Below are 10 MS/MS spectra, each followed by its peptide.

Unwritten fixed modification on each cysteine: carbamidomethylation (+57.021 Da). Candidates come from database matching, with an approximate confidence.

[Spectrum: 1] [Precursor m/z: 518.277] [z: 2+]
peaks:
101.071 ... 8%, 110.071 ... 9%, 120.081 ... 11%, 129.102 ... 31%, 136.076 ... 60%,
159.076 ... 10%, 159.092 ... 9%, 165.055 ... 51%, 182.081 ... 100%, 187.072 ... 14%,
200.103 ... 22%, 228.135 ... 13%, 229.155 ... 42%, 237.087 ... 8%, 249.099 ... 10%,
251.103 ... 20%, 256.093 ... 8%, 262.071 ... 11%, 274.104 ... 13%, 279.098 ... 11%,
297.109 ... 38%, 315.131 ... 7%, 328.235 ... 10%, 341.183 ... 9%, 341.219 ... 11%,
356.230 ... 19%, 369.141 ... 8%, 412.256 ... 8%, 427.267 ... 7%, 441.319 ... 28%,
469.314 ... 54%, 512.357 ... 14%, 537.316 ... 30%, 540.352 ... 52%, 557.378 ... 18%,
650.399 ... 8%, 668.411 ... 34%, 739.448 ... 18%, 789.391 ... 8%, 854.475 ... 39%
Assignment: KGGLLAQADY, probability 0.99
Modified residues: none
Backbone bonds with an ion: 6 of 9
Assigned peaks:
m/z 101.07: Imm-Q
m/z 136.08: Imm-Y
m/z 159.08: AD-CO internal
m/z 182.08: y1
m/z 187.07: AD internal
m/z 200.10: AQ internal
m/z 228.14: GGL internal
m/z 279.10: y2-H2O
m/z 297.11: y2
m/z 315.13: QAD internal
m/z 328.24: a4
m/z 341.22: GGLL internal
m/z 356.23: b4
m/z 441.32: a5
m/z 469.31: b5
m/z 512.36: a6
m/z 540.35: b6
m/z 650.40: b7-H2O
m/z 668.41: b7
m/z 739.45: b8
m/z 854.48: b9

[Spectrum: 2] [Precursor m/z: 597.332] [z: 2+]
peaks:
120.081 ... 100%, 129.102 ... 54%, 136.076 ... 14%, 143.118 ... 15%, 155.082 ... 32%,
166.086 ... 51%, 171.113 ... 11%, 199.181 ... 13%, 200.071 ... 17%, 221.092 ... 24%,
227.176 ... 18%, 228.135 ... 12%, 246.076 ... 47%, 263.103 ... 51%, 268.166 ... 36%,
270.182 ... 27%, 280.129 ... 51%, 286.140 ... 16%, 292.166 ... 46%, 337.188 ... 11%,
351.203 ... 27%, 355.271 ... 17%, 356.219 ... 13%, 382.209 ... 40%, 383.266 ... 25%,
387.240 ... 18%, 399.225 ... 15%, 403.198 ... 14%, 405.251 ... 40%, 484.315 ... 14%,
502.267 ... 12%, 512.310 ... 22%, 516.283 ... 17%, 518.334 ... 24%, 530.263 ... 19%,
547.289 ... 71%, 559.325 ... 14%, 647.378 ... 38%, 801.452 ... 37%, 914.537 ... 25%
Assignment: YKILEPGLNF, probability 0.99
Modified residues: none
Backbone bonds with an ion: 7 of 9
Assigned peaks:
m/z 120.08: Imm-F
m/z 136.08: Imm-Y
m/z 143.12: GL-CO internal
m/z 155.08: PG internal
m/z 166.09: y1
m/z 171.11: GL internal
m/z 199.18: IL-CO internal
m/z 227.18: IL internal
m/z 228.14: LN internal
m/z 263.10: y2-NH3
m/z 268.17: PGL internal
m/z 280.13: y2
m/z 292.17: b2
m/z 355.27: KIL internal
m/z 356.22: ILE internal
m/z 382.21: PGLN internal
m/z 387.24: b3-H2O
m/z 405.25: b3
m/z 484.32: KILE internal
m/z 518.33: b4
m/z 530.26: y5-NH3
m/z 547.29: y5
m/z 647.38: b5
m/z 801.45: b7
m/z 914.54: b8

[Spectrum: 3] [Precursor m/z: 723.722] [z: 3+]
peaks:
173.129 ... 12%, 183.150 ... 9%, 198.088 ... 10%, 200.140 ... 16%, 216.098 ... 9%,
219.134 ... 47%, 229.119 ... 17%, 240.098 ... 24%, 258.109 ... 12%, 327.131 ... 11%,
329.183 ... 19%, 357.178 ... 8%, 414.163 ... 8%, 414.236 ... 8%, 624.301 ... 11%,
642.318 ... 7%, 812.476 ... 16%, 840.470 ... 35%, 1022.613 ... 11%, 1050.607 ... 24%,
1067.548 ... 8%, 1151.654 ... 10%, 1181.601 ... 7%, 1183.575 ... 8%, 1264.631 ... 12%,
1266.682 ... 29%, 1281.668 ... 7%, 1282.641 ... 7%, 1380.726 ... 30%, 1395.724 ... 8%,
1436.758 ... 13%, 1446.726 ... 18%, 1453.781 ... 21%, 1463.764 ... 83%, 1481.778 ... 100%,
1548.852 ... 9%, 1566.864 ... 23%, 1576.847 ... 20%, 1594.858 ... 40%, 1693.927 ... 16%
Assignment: AKVDGNRVPITDNTIVEQSL, probability 0.99
Modified residues: none
Backbone bonds with an ion: 11 of 19
Assigned peaks:
m/z 198.09: NT-H2O internal
m/z 200.14: b2
m/z 216.10: NT internal
m/z 219.13: y2
m/z 229.12: VE internal
m/z 240.10: EQ-H2O internal
m/z 258.11: EQ internal
m/z 329.18: y3-H2O
m/z 357.18: VEQ internal
m/z 414.24: b4
m/z 812.48: a8
m/z 840.47: b8
m/z 1022.61: a10
m/z 1050.61: b10
m/z 1151.65: b11
m/z 1266.68: b12
m/z 1380.73: b13
m/z 1453.78: a14
m/z 1463.76: b14-H2O
m/z 1481.78: b14
m/z 1566.86: y14-H2O
m/z 1576.85: b15-H2O
m/z 1594.86: b15
m/z 1693.93: b16

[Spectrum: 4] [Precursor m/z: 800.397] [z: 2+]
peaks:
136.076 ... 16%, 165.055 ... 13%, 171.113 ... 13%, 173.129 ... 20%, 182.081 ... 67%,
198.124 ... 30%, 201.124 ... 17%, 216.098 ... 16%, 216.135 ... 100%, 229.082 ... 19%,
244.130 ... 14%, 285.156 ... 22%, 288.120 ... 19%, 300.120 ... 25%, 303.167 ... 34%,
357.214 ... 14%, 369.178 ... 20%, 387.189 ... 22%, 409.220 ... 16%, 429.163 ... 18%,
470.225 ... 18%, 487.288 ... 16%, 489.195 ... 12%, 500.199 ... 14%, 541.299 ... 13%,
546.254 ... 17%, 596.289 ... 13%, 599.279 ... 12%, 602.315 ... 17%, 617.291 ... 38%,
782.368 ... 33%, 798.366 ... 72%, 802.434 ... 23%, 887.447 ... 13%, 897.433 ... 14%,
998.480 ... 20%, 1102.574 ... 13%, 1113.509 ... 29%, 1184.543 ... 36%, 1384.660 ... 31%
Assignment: SKSLADTVKGDTSGAY, probability 0.99
Modified residues: none
Backbone bonds with an ion: 9 of 15
Assigned peaks:
m/z 136.08: Imm-Y
m/z 173.13: SL-CO internal
m/z 182.08: y1
m/z 198.12: b2-H2O
m/z 201.12: SL internal
m/z 216.10: SGA internal
m/z 216.14: b2
m/z 285.16: b3-H2O
m/z 288.12: ADT internal
m/z 303.17: b3
m/z 387.19: SLAD internal
m/z 487.29: b5
m/z 602.32: b6
m/z 798.37: y8
m/z 802.43: b8
m/z 897.43: y9
m/z 998.48: y10
m/z 1102.57: b11
m/z 1113.51: y11
m/z 1184.54: y12
m/z 1384.66: y14

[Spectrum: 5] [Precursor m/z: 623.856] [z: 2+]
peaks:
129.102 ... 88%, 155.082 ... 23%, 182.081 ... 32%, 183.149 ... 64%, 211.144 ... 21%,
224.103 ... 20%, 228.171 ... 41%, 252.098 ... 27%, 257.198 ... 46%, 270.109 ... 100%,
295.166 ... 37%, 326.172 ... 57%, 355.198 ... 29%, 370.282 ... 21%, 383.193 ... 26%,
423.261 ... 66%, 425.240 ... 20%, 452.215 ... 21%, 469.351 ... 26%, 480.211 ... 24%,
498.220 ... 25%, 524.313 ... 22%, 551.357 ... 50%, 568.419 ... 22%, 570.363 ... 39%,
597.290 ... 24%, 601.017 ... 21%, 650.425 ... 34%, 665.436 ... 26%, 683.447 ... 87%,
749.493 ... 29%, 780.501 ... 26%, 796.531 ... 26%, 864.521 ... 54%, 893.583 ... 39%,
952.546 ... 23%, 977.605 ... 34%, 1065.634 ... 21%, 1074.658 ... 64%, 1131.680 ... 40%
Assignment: DGPLDVVKKLY, probability 0.99
Modified residues: none
Backbone bonds with an ion: 10 of 10
Assigned peaks:
m/z 155.08: GP internal
m/z 182.08: y1
m/z 183.15: PL-CO internal
m/z 211.14: PL internal
m/z 228.17: VK internal
m/z 252.10: b3-H2O
m/z 257.20: KK internal
m/z 270.11: b3
m/z 295.17: y2
m/z 326.17: PLD internal
m/z 355.20: a4
m/z 370.28: KKL internal
m/z 383.19: b4
m/z 423.26: y3
m/z 425.24: PLDV internal
m/z 469.35: VKKL internal
m/z 480.21: b5-H2O
m/z 498.22: b5
m/z 524.31: b10-H2O^2
m/z 551.36: y4
m/z 597.29: b6
m/z 650.43: y5
m/z 749.49: y6
m/z 864.52: y7
m/z 952.55: b9
m/z 977.61: y8
m/z 1065.63: b10
m/z 1074.66: y9
m/z 1131.68: y10

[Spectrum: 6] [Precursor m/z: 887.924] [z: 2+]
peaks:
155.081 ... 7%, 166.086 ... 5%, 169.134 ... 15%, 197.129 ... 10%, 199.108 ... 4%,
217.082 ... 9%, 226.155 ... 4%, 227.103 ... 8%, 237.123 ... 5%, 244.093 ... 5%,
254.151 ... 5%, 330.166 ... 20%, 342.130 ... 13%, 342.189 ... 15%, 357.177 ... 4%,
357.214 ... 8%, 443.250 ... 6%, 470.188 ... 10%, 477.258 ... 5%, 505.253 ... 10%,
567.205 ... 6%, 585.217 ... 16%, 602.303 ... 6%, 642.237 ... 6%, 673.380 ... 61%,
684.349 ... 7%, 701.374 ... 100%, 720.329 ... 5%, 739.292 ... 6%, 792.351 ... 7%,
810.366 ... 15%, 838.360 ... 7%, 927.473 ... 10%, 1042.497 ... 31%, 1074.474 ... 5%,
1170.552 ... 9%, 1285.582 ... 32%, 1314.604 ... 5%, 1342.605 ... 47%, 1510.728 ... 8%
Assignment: NARYPVPEDQDGPVAF, probability 0.99
Modified residues: none
Backbone bonds with an ion: 12 of 15
Assigned peaks:
m/z 155.08: GP internal
m/z 166.09: y1
m/z 169.13: PV-CO internal
m/z 197.13: PV internal
m/z 199.11: PE-CO internal
m/z 227.10: PE internal
m/z 237.12: y2
m/z 244.09: DQ internal
m/z 254.15: GPV internal
m/z 342.13: PED internal
m/z 342.19: b3
m/z 470.19: PEDQ internal
m/z 477.26: a4
m/z 505.25: b4
m/z 585.22: PEDQD internal
m/z 602.30: b5
m/z 642.24: PEDQDG internal
m/z 673.38: a6
m/z 684.35: b6-NH3
m/z 701.37: b6
m/z 720.33: b13^2
m/z 927.47: b8
m/z 1042.50: b9
m/z 1074.47: y10
m/z 1170.55: b10
m/z 1285.58: b11
m/z 1314.60: a12
m/z 1342.61: b12

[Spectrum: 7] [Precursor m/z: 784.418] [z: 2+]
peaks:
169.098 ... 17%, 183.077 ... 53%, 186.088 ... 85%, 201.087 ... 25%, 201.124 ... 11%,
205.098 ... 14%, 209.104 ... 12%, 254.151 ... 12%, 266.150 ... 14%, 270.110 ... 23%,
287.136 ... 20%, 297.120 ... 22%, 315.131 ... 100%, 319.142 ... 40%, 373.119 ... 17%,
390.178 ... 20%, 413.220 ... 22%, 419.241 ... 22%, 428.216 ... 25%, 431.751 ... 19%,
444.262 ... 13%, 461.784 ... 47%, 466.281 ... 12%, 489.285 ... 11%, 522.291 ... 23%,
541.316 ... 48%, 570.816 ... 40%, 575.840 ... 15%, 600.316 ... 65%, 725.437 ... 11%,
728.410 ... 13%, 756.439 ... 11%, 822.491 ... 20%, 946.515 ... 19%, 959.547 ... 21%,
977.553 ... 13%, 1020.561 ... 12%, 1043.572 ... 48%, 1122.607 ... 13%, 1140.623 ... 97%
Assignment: [Acetyl]-SANLPPAFKPIAHY, probability 0.99
Modified residues: acetylation on the N-terminus
Backbone bonds with an ion: 9 of 13
Assigned peaks:
m/z 169.10: PA internal
m/z 183.08: b2-H2O
m/z 186.09: AN internal
m/z 201.09: b2
m/z 209.10: AH internal
m/z 266.15: PPA internal
m/z 287.14: a3
m/z 297.12: b3-H2O
m/z 315.13: b3
m/z 319.14: y2
m/z 390.18: y3
m/z 413.22: PPAF internal
m/z 419.24: PIAH internal
m/z 428.22: b4
m/z 444.26: PAFK internal
m/z 522.29: y9^2
m/z 541.32: PPAFK internal
m/z 570.82: y10^2
m/z 600.32: y5
m/z 728.41: y6
m/z 946.52: y8
m/z 1043.57: y9
m/z 1140.62: y10

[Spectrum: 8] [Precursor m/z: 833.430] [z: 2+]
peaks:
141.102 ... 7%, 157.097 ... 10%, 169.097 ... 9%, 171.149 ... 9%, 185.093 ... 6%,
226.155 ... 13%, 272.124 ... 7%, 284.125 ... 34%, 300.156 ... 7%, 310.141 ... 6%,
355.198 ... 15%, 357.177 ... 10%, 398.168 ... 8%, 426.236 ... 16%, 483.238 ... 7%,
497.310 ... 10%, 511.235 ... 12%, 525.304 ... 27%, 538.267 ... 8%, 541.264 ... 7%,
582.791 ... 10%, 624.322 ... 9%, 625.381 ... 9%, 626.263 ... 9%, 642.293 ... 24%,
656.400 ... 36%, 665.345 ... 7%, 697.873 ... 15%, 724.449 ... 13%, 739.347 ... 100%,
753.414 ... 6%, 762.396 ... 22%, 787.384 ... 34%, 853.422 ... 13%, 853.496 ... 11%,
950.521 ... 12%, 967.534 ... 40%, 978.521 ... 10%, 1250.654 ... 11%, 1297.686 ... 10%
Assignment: GVDPPCGVLDPKEAVL, probability 0.90
Modified residues: only the fixed ones
Backbone bonds with an ion: 5 of 15
Assigned peaks:
m/z 157.10: b2
m/z 272.12: b3
m/z 626.26: b6
m/z 656.40: y6
m/z 697.87: y13^2
m/z 753.41: y7-H2O
m/z 1297.69: y12

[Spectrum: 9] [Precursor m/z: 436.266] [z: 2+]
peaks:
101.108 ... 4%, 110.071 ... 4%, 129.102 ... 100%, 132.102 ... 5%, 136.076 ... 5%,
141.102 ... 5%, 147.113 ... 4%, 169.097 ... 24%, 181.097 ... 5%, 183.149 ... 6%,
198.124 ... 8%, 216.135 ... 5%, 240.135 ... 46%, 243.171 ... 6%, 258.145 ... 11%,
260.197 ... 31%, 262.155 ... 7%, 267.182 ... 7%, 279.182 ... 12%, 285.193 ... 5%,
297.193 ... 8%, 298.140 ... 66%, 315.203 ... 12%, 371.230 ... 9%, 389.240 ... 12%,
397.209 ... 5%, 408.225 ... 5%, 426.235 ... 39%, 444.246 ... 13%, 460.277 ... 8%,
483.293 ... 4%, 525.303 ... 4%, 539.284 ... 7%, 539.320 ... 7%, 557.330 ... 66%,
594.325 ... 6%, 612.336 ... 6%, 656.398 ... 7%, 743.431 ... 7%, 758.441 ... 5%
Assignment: KSVPAEKL, probability 0.99
Modified residues: none
Backbone bonds with an ion: 7 of 7
Assigned peaks:
m/z 101.11: a1
m/z 132.10: y1
m/z 198.12: b2-H2O
m/z 216.14: b2
m/z 243.17: y2-NH3
m/z 260.20: y2
m/z 297.19: b3-H2O
m/z 298.14: PAE internal
m/z 315.20: b3
m/z 371.23: y3-H2O
m/z 389.24: y3
m/z 397.21: VPAE internal
m/z 426.24: PAEK internal
m/z 460.28: y4
m/z 483.29: b5
m/z 539.32: y5-H2O
m/z 557.33: y5
m/z 594.33: b6-H2O
m/z 612.34: b6
m/z 656.40: y6
m/z 743.43: y7

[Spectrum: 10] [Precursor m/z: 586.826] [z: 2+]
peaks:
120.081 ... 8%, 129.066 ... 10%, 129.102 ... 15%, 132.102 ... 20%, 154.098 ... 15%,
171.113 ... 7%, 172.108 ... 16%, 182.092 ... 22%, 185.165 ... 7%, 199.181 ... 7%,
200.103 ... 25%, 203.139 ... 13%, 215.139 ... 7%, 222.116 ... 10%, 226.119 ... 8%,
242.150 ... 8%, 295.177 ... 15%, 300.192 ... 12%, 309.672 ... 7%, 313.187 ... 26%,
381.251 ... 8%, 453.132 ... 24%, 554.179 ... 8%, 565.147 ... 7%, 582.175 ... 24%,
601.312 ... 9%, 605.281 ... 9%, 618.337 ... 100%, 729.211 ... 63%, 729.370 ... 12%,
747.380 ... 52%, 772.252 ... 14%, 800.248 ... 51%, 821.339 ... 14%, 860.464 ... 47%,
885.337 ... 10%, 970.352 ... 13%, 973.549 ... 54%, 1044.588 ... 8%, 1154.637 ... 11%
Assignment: QALIEPARQF, probability 0.99
Modified residues: none
Backbone bonds with an ion: 5 of 9
Assigned peaks:
m/z 120.08: Imm-F
m/z 172.11: a2
m/z 182.09: b2-H2O
m/z 200.10: b2
m/z 295.18: b3-H2O
m/z 309.67: y5^2
m/z 313.19: b3
m/z 601.31: y5-NH3
m/z 618.34: y5
m/z 729.37: y6-H2O
m/z 747.38: y6
m/z 860.46: y7
m/z 973.55: y8
m/z 1044.59: y9

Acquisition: The sample under study is from Caenorhabditis elegans. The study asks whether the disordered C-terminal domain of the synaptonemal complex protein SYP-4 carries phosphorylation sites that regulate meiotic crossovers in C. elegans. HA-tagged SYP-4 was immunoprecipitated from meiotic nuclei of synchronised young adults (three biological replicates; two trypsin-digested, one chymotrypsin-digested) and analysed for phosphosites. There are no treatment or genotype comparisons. Meiotic nuclei isolated from young adults; anti-HA immunoprecipitation of SYP-4::HA, SDS-PAGE, in-gel trypsin or chymotrypsin digestion; nanoLC C18 (HSS T3) coupled to Orbitrap Fusion Lumos, positive mode, data-dependent MS/MS; Mascot search with phospho (STY). The protein sample was treated with chymotrypsin for digestion.